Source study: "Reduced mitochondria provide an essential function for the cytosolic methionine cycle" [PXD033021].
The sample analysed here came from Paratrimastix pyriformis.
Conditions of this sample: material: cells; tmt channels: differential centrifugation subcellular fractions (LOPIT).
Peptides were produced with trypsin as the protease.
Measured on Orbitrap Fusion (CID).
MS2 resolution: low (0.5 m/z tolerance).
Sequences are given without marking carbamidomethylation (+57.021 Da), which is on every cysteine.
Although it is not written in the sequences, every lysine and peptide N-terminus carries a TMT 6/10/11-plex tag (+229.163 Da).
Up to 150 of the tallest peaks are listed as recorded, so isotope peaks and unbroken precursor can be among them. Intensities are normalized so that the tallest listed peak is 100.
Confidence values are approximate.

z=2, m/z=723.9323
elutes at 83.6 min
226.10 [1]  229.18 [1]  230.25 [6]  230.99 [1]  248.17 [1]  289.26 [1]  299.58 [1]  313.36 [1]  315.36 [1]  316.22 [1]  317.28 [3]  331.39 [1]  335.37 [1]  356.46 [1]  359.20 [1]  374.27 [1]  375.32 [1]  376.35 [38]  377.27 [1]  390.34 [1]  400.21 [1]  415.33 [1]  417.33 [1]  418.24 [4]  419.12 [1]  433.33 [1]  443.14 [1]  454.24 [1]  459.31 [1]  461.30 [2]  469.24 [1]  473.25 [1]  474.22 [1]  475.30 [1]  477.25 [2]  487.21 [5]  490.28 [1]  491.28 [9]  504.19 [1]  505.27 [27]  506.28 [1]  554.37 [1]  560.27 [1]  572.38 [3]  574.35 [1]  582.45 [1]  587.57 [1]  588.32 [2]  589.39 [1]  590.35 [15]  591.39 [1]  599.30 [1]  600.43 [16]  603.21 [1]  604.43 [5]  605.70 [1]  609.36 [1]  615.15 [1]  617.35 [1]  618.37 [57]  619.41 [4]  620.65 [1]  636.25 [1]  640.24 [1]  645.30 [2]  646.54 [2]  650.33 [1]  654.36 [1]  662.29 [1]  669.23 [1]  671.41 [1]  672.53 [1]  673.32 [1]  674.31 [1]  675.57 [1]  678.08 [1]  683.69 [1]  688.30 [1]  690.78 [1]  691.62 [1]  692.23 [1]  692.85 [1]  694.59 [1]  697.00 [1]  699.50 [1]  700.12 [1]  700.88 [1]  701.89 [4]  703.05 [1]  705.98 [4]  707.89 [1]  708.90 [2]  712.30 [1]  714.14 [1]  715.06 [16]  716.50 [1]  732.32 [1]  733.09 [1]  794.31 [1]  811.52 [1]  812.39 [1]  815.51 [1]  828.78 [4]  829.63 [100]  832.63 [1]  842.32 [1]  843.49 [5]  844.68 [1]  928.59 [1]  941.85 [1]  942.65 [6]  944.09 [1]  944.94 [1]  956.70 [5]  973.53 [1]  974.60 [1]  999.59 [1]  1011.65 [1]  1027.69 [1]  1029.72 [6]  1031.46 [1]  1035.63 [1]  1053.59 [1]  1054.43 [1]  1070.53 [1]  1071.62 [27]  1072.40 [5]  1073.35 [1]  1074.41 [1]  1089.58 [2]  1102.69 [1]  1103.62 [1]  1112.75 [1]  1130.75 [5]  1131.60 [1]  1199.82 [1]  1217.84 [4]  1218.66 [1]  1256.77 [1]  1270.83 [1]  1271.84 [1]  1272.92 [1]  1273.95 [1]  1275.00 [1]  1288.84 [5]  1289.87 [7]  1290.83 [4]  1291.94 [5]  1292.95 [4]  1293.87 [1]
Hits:
1. STSIPQIDK: 0.99
Bonds covered: 7 of 8
From protein: Autophagy-related protein (PAPYR_1230, A0ABQ8UZ53)
Precursor neutral mass: 1445.850 Da
Order taken from the database: P5-Q6
Assignments: y1 (376.35) | y2 (491.28) | y3 (604.43) | y5 (829.63) | y6 (942.65) | y7 (1029.72) | y8 (1130.75) | b1 (317.28) | b2 (418.24) | b3 (505.27) | b4 (618.37) | b6 (843.49) | b7 (956.70) | b8 (1071.62) | b3-18 (487.21) | b4-18 (600.43) | a3 (477.25) | a4 (590.35) | p-18^2 (715.06) | y1 13C (377.27) | b2 13C (419.12) | b3 13C (506.28) | b4 13C (619.41) | b6 13C (844.68) | y8 13C (1131.60)